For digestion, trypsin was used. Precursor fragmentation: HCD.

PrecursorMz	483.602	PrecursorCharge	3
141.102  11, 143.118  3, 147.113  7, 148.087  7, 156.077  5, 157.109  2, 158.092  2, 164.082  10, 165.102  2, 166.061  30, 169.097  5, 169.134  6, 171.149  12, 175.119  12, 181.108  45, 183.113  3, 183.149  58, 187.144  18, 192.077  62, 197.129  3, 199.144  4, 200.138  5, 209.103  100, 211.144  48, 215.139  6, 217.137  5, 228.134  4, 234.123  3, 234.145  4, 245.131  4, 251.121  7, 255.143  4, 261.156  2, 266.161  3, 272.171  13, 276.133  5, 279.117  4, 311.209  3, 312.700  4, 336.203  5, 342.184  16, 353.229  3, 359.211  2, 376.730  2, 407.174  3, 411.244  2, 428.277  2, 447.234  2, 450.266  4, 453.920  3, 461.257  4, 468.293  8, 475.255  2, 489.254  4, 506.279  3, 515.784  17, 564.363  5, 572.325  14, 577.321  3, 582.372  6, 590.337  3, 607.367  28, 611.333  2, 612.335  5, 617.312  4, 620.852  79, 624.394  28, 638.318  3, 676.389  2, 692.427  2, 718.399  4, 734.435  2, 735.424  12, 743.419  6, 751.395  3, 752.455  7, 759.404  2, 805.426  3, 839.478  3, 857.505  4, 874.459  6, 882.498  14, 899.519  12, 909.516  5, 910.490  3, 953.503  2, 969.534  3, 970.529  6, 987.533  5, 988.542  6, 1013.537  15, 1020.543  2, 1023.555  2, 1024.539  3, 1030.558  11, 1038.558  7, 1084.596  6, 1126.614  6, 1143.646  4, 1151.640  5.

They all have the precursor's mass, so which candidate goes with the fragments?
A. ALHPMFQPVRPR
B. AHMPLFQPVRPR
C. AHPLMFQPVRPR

Option C. Matched b and y ions by option: 11 for A, 11 for B and 14 for C.

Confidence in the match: firm, 99%
Fragment ions:
209.103  b(2)
620.852  y(10)^2
183.149  PL-CO internal
211.144  PL internal
181.108  a(2)
624.394  y(5)
607.367  y(5)-NH3
515.784  y(8)^2
342.184  PLM internal
1013.537  y(8)-NH3
882.498  y(7)-NH3
572.325  y(9)^2
272.171  y(2)
175.119  y(1)
899.519  y(7)
735.424  y(6)-NH3
1030.558  y(8)
752.455  y(6)
251.121  MF-CO internal
1126.614  y(9)-NH3
169.134  PV-CO internal
217.137  LM-CO internal
612.335  y(10)-NH3^2
276.133  FQ internal
245.131  LM internal
489.254  PLMF internal
255.143  y(2)-NH3
450.266  y(7)^2
617.312  PLMFQ internal
279.117  MF internal
312.700  y(5)^2
1143.646  y(9)
353.229  PVR internal
197.129  PV internal
407.174  MFQ internal
411.244  y(3)-NH3
376.730  y(6)^2
157.109  y(1)-H2O
158.092  y(1)-NH3